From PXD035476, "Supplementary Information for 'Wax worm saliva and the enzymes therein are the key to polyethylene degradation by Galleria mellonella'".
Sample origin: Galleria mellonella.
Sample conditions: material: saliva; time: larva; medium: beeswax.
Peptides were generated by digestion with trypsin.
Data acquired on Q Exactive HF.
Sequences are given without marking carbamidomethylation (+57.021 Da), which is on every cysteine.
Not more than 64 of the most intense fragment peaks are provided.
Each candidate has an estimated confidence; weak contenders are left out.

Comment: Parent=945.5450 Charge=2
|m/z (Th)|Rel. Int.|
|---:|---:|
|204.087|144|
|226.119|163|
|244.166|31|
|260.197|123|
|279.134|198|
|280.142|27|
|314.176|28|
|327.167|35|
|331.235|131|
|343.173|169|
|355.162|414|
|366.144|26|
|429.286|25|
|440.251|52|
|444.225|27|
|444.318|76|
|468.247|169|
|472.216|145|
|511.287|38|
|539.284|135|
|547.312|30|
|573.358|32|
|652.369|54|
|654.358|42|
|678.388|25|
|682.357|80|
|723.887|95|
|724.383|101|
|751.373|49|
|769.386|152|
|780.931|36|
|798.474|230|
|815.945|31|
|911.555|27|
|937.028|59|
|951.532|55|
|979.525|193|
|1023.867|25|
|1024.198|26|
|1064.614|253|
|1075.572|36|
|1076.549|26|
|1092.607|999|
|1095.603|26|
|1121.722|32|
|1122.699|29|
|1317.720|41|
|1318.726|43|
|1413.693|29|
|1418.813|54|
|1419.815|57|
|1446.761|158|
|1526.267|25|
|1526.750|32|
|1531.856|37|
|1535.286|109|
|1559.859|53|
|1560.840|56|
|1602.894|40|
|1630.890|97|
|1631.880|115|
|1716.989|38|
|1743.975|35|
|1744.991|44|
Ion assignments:
mz,ion
260.197,y(2)
331.235,y(3)
444.318,y(4)
573.358,y(5)
798.474,y(7)
911.555,y(8)
343.173,b(3)
472.216,b(4)
682.357,b(6)
769.386,b(7)
979.525,b(9)
1092.607,b(10)
1317.720,b(12)
1446.761,b(13)
723.887,b(13) 2+
1559.859,b(14)
1630.890,b(15)
815.945,b(15) 2+
1743.975,b(16)
751.373,b(7)-H2O
1075.572,b(10)-NH3
444.225,a(4)
654.358,a(6)
951.532,a(9)
1064.614,a(10)
1531.856,a(14)
1602.894,a(15)
937.028,precursor-NH3 2+
226.119,int. PQ
355.162,int. PQE
468.247,int. LPQE
539.284,int. PQEIA
652.369,int. PQEIAI
678.388,int. PLLPQE
724.383,b(13) 2+ iso1
1318.726,b(12) iso1
1631.880,b(15) iso1
1744.991,b(16) iso1
Proposed sequence: RADEPISPLLPQEIAIK
Probability: 99%
Other possibilities: -
PTMs: none | Monoisotopic mass: 1889.0622 Da | Precursor error: +7.0 ppm | Intensity explained: 79% | Bond coverage: 11 of 16 | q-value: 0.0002 | Protein's organism: Galleria mellonella | Residues the ladder does not order: R1-D3, P5-I6, P8-L9, P11-Q12